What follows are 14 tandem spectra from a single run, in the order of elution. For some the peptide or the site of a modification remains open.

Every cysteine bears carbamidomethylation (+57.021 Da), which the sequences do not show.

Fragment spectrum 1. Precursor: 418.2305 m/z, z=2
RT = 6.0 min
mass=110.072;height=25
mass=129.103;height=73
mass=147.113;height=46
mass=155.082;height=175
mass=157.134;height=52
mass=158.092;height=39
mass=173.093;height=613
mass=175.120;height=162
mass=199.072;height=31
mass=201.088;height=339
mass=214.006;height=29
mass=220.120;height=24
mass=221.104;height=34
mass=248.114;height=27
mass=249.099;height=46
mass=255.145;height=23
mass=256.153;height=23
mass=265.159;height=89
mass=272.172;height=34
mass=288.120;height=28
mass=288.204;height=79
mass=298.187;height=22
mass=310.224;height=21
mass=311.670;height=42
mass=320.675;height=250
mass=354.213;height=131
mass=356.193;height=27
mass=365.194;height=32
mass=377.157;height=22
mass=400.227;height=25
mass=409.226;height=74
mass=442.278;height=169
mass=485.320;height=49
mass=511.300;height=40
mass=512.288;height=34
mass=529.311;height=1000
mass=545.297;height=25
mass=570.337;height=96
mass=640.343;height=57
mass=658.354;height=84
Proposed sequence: QHQAVPR - 80%
Annotation:
110.072,immonium H
158.092,y1-NH3
175.120,y1
248.114,b2-H2O
249.099,b2-NH3
255.145,y2-NH3
272.172,y2
354.213,y3-NH3
377.157,b3-NH3
409.226,precursor-H2O(2+)
442.278,y4
570.337,y5

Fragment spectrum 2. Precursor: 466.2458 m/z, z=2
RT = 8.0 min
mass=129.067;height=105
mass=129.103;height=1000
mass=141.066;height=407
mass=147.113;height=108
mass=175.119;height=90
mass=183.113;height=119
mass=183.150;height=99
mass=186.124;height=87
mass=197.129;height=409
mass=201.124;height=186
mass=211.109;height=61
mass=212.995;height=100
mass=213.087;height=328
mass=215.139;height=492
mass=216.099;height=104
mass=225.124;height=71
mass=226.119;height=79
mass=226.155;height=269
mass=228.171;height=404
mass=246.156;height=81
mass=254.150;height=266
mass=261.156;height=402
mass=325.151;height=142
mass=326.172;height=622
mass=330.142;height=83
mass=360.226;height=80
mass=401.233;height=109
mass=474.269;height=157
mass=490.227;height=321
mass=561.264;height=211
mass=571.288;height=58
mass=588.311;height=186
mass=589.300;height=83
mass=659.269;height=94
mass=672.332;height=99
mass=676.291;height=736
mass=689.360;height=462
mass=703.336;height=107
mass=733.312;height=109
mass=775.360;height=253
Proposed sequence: EITNNVNK - 98%
Mass error: -0.0 ppm | Taxon: Danio rerio | Order taken from the database: E1-I2
Annotation:
129.103,y1-H2O
147.113,y1
215.139,a2
225.124,b2-H2O
261.156,y2
326.172,b3-H2O
330.142,internal TNN
360.226,y3
474.269,y4
571.288,y5-NH3
588.311,y5
672.332,y6-NH3
689.360,y6

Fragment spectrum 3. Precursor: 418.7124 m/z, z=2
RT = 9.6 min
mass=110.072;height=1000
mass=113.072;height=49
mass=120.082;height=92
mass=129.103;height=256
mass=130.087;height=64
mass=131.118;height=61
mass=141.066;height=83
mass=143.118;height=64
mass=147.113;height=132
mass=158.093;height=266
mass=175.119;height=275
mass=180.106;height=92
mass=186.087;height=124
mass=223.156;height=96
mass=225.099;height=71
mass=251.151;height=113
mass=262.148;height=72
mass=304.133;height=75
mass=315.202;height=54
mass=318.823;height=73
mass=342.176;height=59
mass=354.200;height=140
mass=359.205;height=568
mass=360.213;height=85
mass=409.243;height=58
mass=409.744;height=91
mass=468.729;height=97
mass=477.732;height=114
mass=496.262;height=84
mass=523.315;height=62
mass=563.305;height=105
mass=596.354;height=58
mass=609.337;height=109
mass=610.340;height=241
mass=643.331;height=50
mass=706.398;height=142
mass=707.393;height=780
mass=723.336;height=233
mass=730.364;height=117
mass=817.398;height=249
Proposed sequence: ICSTLDK - 75%
Annotation:
129.103,y1-H2O
130.087,y1-NH3
147.113,y1
563.305,y5
723.336,y6

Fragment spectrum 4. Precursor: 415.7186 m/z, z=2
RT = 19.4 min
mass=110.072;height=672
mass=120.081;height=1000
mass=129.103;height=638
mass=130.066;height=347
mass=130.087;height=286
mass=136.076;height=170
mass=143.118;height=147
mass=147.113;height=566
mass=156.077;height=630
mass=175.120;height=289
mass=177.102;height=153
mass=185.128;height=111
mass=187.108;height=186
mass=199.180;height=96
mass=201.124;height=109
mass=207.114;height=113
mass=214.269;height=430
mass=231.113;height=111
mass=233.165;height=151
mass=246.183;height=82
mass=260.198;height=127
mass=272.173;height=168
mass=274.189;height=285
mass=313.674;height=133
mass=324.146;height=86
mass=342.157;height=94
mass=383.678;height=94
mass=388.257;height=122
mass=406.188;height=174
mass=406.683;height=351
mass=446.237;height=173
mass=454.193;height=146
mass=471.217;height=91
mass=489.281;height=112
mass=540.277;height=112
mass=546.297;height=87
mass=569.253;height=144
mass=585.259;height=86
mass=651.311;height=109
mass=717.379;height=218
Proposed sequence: GFHGWVK - 65%
Annotation:
110.072,immonium H
120.081,immonium F
129.103,y1-H2O
130.087,y1-NH3
147.113,y1
177.102,a2
246.183,y2
313.674,y5(2+)
324.146,b3-H2O
342.157,b3
489.281,y4
585.259,b5

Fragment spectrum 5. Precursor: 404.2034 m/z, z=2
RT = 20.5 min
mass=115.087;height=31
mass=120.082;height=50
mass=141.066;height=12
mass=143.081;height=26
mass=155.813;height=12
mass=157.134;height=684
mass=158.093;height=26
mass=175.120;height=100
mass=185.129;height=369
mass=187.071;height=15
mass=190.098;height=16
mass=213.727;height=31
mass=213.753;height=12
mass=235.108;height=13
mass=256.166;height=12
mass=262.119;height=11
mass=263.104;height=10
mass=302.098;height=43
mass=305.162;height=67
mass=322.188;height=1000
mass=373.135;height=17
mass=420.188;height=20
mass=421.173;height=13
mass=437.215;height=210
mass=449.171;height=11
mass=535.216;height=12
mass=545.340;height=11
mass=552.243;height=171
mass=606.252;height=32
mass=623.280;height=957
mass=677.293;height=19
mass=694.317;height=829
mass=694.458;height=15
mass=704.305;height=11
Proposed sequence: LAADDFR - 95%
Mass error: -0.0 ppm | Order taken from the database: none
Annotation:
115.087,internal AA-CO
120.082,immonium F
143.081,internal AA
157.134,a2
158.093,y1-NH3
175.120,y1
185.129,b2
187.071,internal AD
235.108,internal DF-CO
256.166,b3
263.104,internal DF
302.098,internal ADD
305.162,y2-NH3
322.188,y2
373.135,internal AADD
420.188,y3-NH3
437.215,y3
449.171,internal ADDF
535.216,y4-NH3
552.243,y4
606.252,y5-NH3
623.280,y5
677.293,y6-NH3
694.317,y6

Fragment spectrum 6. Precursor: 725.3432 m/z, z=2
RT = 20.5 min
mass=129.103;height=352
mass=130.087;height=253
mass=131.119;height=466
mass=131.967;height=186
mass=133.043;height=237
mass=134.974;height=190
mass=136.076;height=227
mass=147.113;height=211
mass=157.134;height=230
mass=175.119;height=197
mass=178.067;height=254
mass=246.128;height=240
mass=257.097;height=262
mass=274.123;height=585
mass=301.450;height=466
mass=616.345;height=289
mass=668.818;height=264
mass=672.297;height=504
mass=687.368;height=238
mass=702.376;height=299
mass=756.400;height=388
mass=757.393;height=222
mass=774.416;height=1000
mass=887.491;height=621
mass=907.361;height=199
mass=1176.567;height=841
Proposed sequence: LCCELSANQQVK - 95%
Mass error: -2.3 ppm | Taxon: Danio rerio | Order taken from the database: L1-C2, C3-E4, N8-V11
Annotation:
129.103,y1-H2O
130.087,y1-NH3
133.043,immonium C(cam)
147.113,y1
246.128,a2
274.123,b2
616.345,y5
687.368,y6
756.400,y7-H2O
757.393,y7-NH3
774.416,y7
887.491,y8
1176.567,y10

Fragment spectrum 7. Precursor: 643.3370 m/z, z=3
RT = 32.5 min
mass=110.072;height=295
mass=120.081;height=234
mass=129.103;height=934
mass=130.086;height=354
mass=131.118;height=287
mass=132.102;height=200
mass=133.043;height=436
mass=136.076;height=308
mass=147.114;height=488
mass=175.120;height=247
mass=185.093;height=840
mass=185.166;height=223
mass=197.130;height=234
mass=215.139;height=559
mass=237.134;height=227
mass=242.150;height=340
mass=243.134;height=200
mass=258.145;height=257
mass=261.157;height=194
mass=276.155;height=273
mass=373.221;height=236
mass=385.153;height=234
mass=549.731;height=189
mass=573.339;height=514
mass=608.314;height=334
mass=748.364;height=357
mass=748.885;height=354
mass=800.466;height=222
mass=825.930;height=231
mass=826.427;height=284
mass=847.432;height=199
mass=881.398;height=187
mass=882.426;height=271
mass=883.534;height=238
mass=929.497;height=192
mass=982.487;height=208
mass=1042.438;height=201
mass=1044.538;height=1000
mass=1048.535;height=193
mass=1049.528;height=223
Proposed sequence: no peptide assigned

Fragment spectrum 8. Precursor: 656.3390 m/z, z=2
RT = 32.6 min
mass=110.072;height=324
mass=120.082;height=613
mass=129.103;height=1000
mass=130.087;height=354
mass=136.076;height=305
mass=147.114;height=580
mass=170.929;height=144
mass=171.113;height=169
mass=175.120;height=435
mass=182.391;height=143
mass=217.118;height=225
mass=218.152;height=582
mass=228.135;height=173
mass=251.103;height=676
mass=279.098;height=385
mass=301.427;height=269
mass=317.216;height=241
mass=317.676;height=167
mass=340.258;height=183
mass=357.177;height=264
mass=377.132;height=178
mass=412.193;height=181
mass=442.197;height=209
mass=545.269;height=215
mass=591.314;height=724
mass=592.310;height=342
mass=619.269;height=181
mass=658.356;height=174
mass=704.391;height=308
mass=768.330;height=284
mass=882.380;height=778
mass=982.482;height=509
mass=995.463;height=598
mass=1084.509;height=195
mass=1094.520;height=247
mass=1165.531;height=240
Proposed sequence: not identified

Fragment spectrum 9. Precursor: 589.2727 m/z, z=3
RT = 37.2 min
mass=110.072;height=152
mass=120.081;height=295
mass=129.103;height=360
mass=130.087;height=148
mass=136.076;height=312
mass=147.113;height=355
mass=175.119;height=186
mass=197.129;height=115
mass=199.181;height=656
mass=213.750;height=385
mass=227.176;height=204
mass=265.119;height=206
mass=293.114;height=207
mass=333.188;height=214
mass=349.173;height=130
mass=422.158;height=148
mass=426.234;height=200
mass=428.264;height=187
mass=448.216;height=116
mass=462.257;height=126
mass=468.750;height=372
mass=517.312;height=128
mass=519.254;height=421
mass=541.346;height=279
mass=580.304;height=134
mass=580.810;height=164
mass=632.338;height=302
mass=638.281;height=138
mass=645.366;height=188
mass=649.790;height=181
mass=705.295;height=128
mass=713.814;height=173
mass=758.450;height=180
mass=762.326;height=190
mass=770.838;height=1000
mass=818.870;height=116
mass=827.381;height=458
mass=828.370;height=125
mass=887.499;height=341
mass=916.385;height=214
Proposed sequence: not identified

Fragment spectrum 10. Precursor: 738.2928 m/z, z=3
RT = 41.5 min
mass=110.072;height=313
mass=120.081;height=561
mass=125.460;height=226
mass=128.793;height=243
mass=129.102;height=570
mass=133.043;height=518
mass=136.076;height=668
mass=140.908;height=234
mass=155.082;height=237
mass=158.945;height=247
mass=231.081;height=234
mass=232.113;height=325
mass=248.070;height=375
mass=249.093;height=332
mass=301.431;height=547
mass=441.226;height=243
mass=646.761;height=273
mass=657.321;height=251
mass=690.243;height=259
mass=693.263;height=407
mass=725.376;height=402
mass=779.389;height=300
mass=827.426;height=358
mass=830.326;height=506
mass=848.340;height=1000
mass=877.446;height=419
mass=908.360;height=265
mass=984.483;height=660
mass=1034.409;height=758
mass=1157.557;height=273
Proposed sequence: CSNGVCICEVGFHGEDCGR - 90%
Mass error: +0.5 ppm | Taxon: Danio rerio | Order taken from the database: C1-S2, N3-V5, C6-V10, G11-F12, G14-R19
Annotation:
110.072,immonium H
120.081,immonium F
133.043,a1
248.070,b2
441.226,internal VGFH
693.263,y6
830.326,y7
848.340,y14(2+)
1034.409,y9

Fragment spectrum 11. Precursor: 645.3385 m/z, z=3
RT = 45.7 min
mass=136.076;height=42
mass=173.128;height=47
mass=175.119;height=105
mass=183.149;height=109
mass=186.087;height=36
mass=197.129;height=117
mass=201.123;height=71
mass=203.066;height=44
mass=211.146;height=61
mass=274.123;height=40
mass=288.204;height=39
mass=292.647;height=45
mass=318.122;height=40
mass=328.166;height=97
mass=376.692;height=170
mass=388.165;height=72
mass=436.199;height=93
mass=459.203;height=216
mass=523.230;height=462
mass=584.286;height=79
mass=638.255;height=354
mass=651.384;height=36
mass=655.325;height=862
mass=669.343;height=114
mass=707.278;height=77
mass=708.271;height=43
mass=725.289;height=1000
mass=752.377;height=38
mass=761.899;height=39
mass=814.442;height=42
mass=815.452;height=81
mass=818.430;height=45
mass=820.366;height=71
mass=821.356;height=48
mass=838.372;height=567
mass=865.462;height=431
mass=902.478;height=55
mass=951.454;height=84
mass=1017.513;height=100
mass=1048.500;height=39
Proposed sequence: no reliable match

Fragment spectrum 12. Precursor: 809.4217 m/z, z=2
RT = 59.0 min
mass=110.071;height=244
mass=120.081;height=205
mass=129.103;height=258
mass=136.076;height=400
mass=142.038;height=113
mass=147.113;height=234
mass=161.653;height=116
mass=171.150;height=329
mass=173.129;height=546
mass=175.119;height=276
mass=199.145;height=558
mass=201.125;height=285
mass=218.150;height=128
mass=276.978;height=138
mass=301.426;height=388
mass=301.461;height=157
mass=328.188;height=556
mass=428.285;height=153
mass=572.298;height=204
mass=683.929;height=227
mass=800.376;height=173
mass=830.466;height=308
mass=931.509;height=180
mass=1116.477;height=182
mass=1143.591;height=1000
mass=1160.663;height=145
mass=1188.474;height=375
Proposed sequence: VVEFPDTPTVSEGLK - 98%
Mass error: -0.6 ppm | Taxon: Danio rerio | Order taken from the database: P5-D6, P8-L14
Annotation:
120.081,immonium F
129.103,y1-H2O
147.113,y1
171.150,a2
173.129,internal TV-CO
199.145,b2
201.125,internal TV
328.188,b3
830.466,y8
931.509,y9
1143.591,y11

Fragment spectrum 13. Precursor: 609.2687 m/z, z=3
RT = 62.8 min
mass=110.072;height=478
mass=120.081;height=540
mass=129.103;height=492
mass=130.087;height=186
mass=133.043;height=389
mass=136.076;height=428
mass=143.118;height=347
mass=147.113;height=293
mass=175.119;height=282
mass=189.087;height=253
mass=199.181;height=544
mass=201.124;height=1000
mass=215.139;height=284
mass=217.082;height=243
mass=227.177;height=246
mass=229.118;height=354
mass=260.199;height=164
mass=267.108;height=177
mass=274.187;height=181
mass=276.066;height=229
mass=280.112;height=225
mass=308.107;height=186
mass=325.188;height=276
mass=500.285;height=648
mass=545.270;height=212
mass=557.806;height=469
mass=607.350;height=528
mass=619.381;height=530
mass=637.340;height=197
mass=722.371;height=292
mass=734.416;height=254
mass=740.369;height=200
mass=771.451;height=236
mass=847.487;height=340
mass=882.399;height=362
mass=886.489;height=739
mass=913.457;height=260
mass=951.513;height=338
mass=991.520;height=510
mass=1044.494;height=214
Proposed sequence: TDCYELMEFHPEVR - 95%
Mass error: +1.7 ppm | Taxon: Danio rerio | Order taken from the database: T1-D2, C3-L6, E8-F9, P11-E12
Annotation:
110.072,immonium H
120.081,immonium F
133.043,immonium C(cam)
136.076,immonium Y
175.119,y1
189.087,a2
217.082,b2
274.187,y2
500.285,y4
637.340,y5
913.457,y7
1044.494,y8

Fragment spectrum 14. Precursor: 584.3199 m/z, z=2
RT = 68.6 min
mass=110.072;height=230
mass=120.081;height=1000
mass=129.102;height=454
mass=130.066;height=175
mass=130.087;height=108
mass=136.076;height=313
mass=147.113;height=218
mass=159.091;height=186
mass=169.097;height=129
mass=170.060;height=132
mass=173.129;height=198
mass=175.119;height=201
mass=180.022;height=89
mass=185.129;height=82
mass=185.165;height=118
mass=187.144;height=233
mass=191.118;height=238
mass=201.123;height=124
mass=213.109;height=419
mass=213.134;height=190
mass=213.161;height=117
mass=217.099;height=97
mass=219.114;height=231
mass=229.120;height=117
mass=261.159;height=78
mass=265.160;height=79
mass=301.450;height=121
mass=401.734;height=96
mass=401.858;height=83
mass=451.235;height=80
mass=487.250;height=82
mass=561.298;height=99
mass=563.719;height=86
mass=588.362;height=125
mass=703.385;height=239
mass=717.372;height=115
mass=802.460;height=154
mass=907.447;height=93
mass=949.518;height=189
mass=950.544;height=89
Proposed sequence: FAFVDWVKR - 85%
Mass error: +1.4 ppm | Taxon: Danio rerio | Order taken from the database: F1-A2, W6-K8
Annotation:
120.081,immonium F
159.091,immonium W
175.119,y1
191.118,a2
219.114,b2
401.734,y6(2+)
588.362,y4
703.385,y5
802.460,y6
949.518,y7

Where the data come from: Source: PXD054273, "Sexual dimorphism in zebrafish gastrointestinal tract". The sample is from Danio rerio. Recorded for this sample: material: gastrointestinal tract. Enzyme: trypsin. The fragmentation method was HCD, and the measurements were made on Q Exactive HF.